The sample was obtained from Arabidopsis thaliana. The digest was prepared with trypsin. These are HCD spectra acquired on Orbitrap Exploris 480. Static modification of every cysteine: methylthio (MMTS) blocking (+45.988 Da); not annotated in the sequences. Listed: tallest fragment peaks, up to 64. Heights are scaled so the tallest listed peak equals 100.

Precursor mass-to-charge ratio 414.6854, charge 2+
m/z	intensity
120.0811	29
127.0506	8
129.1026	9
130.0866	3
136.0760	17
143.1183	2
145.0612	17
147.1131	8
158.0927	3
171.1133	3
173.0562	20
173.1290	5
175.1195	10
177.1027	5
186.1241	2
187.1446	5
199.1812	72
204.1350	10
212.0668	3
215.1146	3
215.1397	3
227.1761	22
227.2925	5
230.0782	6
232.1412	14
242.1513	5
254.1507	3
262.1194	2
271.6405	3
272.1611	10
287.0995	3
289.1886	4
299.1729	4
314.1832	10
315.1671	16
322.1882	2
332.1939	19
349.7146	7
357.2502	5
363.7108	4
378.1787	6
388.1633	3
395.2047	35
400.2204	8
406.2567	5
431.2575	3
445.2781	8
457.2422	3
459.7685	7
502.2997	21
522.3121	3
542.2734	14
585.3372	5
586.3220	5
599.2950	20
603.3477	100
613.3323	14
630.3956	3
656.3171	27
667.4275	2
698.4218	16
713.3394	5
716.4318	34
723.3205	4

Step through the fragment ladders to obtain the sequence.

With a charge of 2+, the precursor at m/z 414.6854 amounts to 827.356 Da as a neutral molecule.

The y ions, taken from the C-terminus, build up from water plus a proton (19.018):
y1 175.1195: +156.1017 = R
y2 232.1412: +57.0217 = G
y3 395.2047: +163.0635 = Y
y4 542.2734: +147.0687 = F
y5 599.2950: +57.0216 = G
y6 656.3171: +57.0221 = G
y7 713.3394: +57.0223 = G
Delta mass, final y ion to intact peptide (MH+): 115.02 = D

b fragments, read from the N-terminus, starting with one proton (1.007):
b2 173.0562: +172.0489 = a gap that fits D + G (order open)
b3 230.0782: +57.0220 = G
b4 287.0995: +57.0213 = G

The match is the peptide DGGGFYGR. Its calculated mass is 827.356 Da.

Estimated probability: 99%
Fragment assignments: imm F = 120.0811, imm Y = 136.0760, a2 = 145.0612, y1-NH3 = 158.0927, b2 = 173.0562, y1 = 175.1195, b3-H2O = 212.0668, y2-NH3 = 215.1146, b3 = 230.0782, y2 = 232.1412, int(GGF) = 262.1194, y4²⁺ = 271.6405, b4 = 287.0995, y3-NH3 = 378.1787, y3 = 395.2047, y4 = 542.2734, y5 = 599.2950, y6 = 656.3171, y7 = 713.3394